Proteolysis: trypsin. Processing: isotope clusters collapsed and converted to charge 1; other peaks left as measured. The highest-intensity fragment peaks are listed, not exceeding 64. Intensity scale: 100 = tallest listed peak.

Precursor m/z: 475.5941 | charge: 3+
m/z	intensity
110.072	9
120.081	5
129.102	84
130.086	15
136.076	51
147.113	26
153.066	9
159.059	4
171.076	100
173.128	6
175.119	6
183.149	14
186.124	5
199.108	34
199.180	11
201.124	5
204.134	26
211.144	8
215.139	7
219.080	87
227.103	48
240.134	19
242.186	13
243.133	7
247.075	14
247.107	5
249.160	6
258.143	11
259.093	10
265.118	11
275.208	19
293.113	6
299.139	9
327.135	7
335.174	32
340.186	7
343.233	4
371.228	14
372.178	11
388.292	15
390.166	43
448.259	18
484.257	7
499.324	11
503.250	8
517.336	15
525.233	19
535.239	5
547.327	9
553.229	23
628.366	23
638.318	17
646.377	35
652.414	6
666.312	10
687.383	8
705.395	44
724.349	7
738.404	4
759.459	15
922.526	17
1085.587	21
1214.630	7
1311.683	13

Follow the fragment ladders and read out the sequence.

Precursor at m/z 475.5941 and 3+, hence neutral mass 1423.760 Da.

The y ladder begins at 19.018 (water plus a proton) and is read from the C-terminus:
y1 147.113: +128.095 = K
y2 275.208: +128.095 = K
y3 388.292: +113.084 = L/I
y4 517.336: +129.044 = E
y5 646.377: +129.041 = E
y6 759.459: +113.082 = L/I
y7 922.526: +163.067 = Y
y8 1085.587: +163.061 = Y
y9 1214.630: +129.043 = E
y10 1311.683: +97.053 = P
The last y ion falls 113.08 short of MH+, which corresponds to L/I

b series read N-terminus first; origin at a proton (1.007):
b2 211.144: +210.137 = a gap that could be L/I + P
b3 340.186: +129.042 = E
b4 503.250: +163.064 = Y
b5 666.312: +163.062 = Y

Peptide: LPEYYIEELKK | calculated mass: 1423.760 Da. Telling L from I takes more than these masses.

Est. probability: 99%
Matched peaks: y1-H2O (129.10), y1-NH3 (130.09), immonium Y (136.08), y1 (147.11), a2 (183.15), b2 (211.14), y2 (275.21), b3 (340.19), y6-H2O++ (371.23), internal IEE (372.18), y3 (388.29), internal PEY (390.17), y4-H2O (499.32), b4 (503.25), y4 (517.34), internal YIEE (535.24), internal PEYY (553.23), y5-H2O (628.37), a5 (638.32), y5 (646.38), b5 (666.31), y6 (759.46), y7 (922.53), y8 (1085.59), y9 (1214.63), y10 (1311.68)